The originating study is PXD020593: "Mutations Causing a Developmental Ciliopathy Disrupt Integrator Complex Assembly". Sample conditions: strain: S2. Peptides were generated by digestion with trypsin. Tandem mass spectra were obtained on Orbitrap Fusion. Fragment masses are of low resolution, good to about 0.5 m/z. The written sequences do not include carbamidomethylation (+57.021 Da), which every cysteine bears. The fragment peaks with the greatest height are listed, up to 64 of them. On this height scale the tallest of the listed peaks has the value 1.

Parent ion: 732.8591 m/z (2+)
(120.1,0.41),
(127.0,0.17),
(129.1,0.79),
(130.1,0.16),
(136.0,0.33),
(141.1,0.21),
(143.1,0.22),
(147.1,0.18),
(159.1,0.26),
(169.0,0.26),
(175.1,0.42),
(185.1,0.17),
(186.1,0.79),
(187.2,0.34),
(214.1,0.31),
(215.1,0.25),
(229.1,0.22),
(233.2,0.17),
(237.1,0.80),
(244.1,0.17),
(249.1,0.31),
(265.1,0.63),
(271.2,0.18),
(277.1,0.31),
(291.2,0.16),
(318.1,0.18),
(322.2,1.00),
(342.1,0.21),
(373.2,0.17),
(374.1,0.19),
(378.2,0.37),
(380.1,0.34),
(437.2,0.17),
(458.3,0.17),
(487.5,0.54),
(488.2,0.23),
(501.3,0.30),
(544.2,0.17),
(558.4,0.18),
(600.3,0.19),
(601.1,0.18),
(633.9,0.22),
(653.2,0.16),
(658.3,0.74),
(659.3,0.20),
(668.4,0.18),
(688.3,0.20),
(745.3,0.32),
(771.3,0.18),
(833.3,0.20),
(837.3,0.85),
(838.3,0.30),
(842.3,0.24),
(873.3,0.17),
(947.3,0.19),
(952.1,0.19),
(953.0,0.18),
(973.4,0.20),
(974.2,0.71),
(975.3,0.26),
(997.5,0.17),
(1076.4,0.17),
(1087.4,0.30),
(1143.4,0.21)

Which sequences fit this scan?
TYILHGVEDDFR [confident]

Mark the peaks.
175.1 (y1), 322.2 (y2), 437.2 (y3), 837.3 (y7), 974.2 (y8), 1087.4 (y9), 544.2 (y9++), 265.1 (b2), 378.2 (b3), 1143.4 (b10), 237.1 (a2), 600.3 (a5), 120.1 (Imm-F), 136.0 (Imm-Y), 838.3 (y7 M+1), 975.3 (y8 M+1)

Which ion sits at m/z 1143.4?
The ion b10 gives the peak at m/z 1143.4; it corresponds to the first 10 residues (TYILHGVEDD), charge 1+.

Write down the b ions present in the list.
b2, b3 and b10.

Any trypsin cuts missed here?
No.